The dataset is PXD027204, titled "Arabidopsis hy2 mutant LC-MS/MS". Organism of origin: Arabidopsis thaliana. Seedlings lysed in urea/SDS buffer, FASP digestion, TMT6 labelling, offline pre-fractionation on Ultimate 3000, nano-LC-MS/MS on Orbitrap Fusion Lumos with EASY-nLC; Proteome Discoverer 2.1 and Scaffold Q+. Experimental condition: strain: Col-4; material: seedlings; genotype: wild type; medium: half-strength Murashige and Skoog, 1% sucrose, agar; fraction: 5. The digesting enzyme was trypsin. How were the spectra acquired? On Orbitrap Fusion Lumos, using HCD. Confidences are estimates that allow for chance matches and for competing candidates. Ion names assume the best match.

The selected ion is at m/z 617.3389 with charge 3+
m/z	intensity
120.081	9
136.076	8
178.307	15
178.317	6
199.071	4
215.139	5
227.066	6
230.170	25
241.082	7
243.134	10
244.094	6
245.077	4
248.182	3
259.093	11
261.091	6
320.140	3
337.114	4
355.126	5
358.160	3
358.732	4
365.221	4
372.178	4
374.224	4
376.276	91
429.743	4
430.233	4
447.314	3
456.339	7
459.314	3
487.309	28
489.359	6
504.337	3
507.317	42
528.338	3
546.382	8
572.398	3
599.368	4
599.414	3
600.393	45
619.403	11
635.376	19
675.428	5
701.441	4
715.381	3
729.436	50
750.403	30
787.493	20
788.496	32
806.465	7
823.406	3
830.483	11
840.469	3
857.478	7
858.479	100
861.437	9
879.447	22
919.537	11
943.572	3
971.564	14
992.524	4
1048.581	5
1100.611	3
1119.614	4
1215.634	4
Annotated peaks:
ion	m/z
int(IE-CO)	215.139
int(ED-H2O)	227.066
tag ion	230.170
int(EE-H2O)	241.082
int(IE)	243.134
int(DQ)	244.094
int(ED)	245.077
int(EE)	259.093
int(IED)	358.160
int(IEE)	372.178
b2	374.224
y1	376.276
a3	459.314
b3	487.309
y2	507.317
a4	572.398
b4	600.393
y3	635.376
a5	701.441
b5	729.436
y4	750.403
a6	830.483
b6-H2O	840.469
b6	858.479
y5-H2O	861.437
y5	879.447
a7	943.572
b7	971.564
y6	992.524
b8	1100.611
b9	1215.634
Best match: [+229.1629]-GSLIEEIEDQMK[+229.1629]
Chance of being right: 99%
Also possible: none in contention
Molecular formula: C74[13C]8H138N16[15N]2O27S
Theoretical neutral mass: 1848.9909 Da
Error: +2.2 ppm
Matched intensity: 72%
Cleavages seen: 10 of 11
Neutral mass: 1848.995 Da
Further peaks fit a co-eluting peptide: [+229.1629]-AINAMELAMEGLK[+229.1629], charge 3, m/z 617.02; its peaks: y2 489.359, b3 528.338, y3 546.382, b4 599.368, y4 675.428, y5 806.465